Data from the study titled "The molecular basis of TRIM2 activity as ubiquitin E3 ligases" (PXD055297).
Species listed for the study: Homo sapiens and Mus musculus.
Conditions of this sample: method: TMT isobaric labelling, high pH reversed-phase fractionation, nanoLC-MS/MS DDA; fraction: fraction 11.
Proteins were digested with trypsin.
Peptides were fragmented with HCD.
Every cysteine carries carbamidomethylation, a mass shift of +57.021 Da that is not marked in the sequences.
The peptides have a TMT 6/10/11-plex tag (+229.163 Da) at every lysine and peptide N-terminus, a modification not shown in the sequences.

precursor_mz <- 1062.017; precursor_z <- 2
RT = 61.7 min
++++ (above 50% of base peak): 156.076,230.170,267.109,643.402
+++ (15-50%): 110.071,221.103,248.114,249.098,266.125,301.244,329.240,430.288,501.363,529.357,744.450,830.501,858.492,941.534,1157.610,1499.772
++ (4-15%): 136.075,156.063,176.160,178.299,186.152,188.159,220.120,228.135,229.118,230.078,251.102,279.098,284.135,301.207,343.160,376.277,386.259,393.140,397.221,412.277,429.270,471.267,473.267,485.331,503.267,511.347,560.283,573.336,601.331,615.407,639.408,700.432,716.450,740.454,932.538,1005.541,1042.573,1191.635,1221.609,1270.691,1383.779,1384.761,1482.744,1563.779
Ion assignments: imm H (110.071), imm Y (136.075), y1 (156.076), int LN (228.135), int DL (229.118), int ND (230.078), intact tag (230.170), int DY-CO (251.102), y2-H2O (266.125), y2-NH3 (267.109), int DY (279.098), y2 (284.135), a1 (301.244), b1 (329.240), int DLN (343.160), int NDY (393.140), y3 (397.221), b2-H2O (412.277), b2 (430.288), a3 (501.363), b3-H2O (511.347), b3 (529.357), y4 (560.283), a4 (615.407), b4 (643.402), a5 (716.450), b5 (744.450), a6 (830.501), b6 (858.492), b7-CH4SO (941.534), b7 (1005.541), b8-CH4SO (1042.573), b9-CH4SO (1157.610), b9 (1221.609), b10-CH4SO (1270.691), b12 (1563.779)
Candidate sequences:
#1 VTVNTNM(+15.99)TDLNDYLQH	99%
Elemental formula: C87[13C]4H144N23[15N]O32S
Species: Mus musculus
Residues the ladder does not order: T8-D9, L10-D12